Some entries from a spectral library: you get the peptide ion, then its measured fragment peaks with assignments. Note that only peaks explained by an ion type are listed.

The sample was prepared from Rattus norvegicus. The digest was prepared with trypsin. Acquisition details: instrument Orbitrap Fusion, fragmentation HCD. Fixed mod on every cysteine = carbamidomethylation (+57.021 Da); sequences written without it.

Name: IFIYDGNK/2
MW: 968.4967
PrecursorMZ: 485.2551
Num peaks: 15
120.081 54 immonium F
129.102 16 y1-H2O
130.086 4 y1-NH3
136.076 10 immonium Y
147.113 6 y1
233.165 89 a2
261.159 53 b2
277.155 5 internal IY
279.098 4 internal YD
318.176 28 y3
433.205 18 y4
450.158 4 internal YDGN
596.265 55 y5
709.351 100 b6
856.416 49 y7
Probability correct: 99%

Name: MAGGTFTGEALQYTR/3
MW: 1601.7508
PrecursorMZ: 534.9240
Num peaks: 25
120.081 24 immonium F
159.076 8 internal GT
175.090 20 a2
175.118 21 y1
187.071 19 internal GE
203.085 12 b2
275.143 8 y4-H2O(2+)
276.167 15 y2
400.162 8 b5-H2O
439.230 54 y3
547.231 11 b6-H2O
549.279 7 y4-H2O
550.265 16 y4-NH3
567.288 100 y4
680.372 62 y5
705.302 9 b8-H2O
723.313 9 b8
751.410 54 y6
834.339 9 b9-H2O
852.353 12 b9
880.450 17 y7
905.377 9 b10-H2O
923.394 8 b10
937.472 35 y8
1038.524 11 y9
Probability correct: 99%

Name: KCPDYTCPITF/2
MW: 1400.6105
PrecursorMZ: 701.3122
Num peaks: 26
120.081 19 immonium F
133.043 19 immonium C(cam)
136.076 7 immonium Y
166.086 37 y1
183.149 65 internal PI-CO
211.144 17 internal PI
249.123 12 y2-H2O
267.134 93 y2
272.107 6 b2-NH3
289.132 16 b2
294.181 8 internal PIT-H2O
312.191 26 internal PIT
371.174 8 internal CPI
374.160 7 b6-H2O(2+)
454.172 13 b7-H2O(2+)
477.271 20 y4
618.773 13 b10(2+)
664.276 9 b5
747.310 13 b6-H2O
748.301 8 b6-NH3
765.325 17 b6
907.337 12 b7-H2O
908.336 19 b7-NH3
925.353 100 b7
1135.490 55 b9
1236.539 6 b10
Probability correct: 99%